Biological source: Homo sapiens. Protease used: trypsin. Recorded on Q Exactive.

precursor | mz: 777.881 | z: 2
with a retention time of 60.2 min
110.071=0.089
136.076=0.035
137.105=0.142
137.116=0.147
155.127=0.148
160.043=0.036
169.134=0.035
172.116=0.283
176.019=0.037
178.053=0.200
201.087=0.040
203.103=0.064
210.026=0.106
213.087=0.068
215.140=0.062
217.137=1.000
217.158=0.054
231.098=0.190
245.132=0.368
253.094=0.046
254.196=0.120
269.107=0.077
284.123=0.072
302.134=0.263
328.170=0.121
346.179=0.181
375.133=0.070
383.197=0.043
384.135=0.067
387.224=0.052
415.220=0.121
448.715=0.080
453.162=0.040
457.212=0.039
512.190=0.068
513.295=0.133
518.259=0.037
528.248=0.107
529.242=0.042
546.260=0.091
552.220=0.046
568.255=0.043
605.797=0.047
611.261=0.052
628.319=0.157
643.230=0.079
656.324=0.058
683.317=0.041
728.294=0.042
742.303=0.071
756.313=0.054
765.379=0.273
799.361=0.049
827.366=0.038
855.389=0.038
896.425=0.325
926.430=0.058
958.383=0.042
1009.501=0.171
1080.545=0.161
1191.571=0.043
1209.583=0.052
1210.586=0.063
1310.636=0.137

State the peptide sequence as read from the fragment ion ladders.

Taking the precursor at m/z 777.881 with its charge of 2+, we get a neutral mass of 1553.747 Da.

In the y series, reading runs from the C-terminus and begins at water plus a proton (19.018):
y1 155.127: +136.109 = K(+8.01)
y2 254.196: +99.069 = V
y4 513.295: +259.099 = a gap that may be C(+57.02) + V, or M + Q (this step gives no order)
y5 628.319: +115.024 = D
y6 765.379: +137.060 = H
y7 896.425: +131.046 = M
y8 1009.501: +113.076 = L/I
y9 1080.545: +71.044 = A
y10 1209.583: +129.038 = E
y11 1310.636: +101.053 = T
From the final y ion to the whole peptide (MH+): 244.12 = a gap that may be F + P, or L/I + M (this step gives no order)

The b ions, taken from the N-terminus, build up from a proton (1.007):
b2 245.132: +244.125 = a gap that may be F + P, or L/I + M (this step gives no order)
b3 346.179: +101.047 = T
b5 546.260: +200.081 = a gap that may be A + E (this step gives no order)

Reading, N- to C-terminus: <244.125>TEALMHD<259.099>VK[Label:13C(6)15N(2)] (unresolved stretches are given as masses). Leu and Ile weigh the same, so both are written L.

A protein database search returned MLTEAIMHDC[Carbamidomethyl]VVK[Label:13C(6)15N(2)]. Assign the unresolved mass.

The gap of 244.125 is ML, calculated 244.125.
The gap of 259.099 is C[Carbamidomethyl]V, calculated 259.099.
Peptide mass: 1553.750 Da (calculated).

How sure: very strong, 99%
Peak assignments:
- immonium H, 110.071
- y1-H2O, 137.116
- y1, 155.127
- EA internal, 201.087
- TE-CO internal, 203.103
- TE-H2O internal, 213.087
- LT internal, 215.140
- a2, 217.137
- TE internal, 231.098
- b2, 245.132
- HD internal, 253.094
- y2, 254.196
- MH internal, 269.107
- TEA-H2O internal, 284.123
- TEA internal, 302.134
- b3-H2O, 328.170
- b3, 346.179
- DC[Carbamidomethyl]V internal, 375.133
- y6 2+, 383.197
- MHD internal, 384.135
- LTEA internal, 415.220
- y7 2+, 448.715
- b4-H2O, 457.212
- HDC[Carbamidomethyl]V internal, 512.190
- y4, 513.295
- b5-H2O, 528.248
- b5, 546.260
- y5, 628.319
- y6, 765.379
- y7, 896.425
- y8, 1009.501
- y9, 1080.545
- y10-H2O, 1191.571
- y10, 1209.583
- y10 isotope, 1210.586
- y11, 1310.636